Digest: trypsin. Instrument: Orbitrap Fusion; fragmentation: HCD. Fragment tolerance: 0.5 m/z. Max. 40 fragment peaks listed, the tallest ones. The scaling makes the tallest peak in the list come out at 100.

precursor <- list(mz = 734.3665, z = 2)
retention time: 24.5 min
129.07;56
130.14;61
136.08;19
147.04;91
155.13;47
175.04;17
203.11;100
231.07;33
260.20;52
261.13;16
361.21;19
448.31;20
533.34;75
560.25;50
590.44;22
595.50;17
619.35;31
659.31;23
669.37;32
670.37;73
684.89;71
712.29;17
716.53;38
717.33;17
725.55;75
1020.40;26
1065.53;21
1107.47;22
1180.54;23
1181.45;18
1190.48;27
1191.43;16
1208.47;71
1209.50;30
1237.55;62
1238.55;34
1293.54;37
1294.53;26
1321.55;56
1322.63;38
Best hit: VMGDGERQFSTLK
Certainty: 99%
Formula: C62H102N18O21S; Calculated monoisotopic mass: 1466.7188 Da; Bond coverage: 8 of 12; Residues whose order the peaks leave open: G5-F9
Fragment annotation: 129.07 = y1-H2O; 147.04 = y1; 203.11 = a2; 231.07 = b2; 260.20 = y2; 361.21 = y3; 448.31 = y4; 533.34 = y9(2+); 619.35 = y11(2+); 684.89 = y12(2+); 725.55 = precursor-H2O(2+); 1020.40 = b9; 1065.53 = y9; 1107.47 = b10; 1180.54 = y10; 1181.45 = y10 13C; 1190.48 = b11-H2O; 1208.47 = b11; 1209.50 = b11 13C; 1237.55 = y11; 1238.55 = y11 13C; 1321.55 = b12; 1322.63 = b12 13C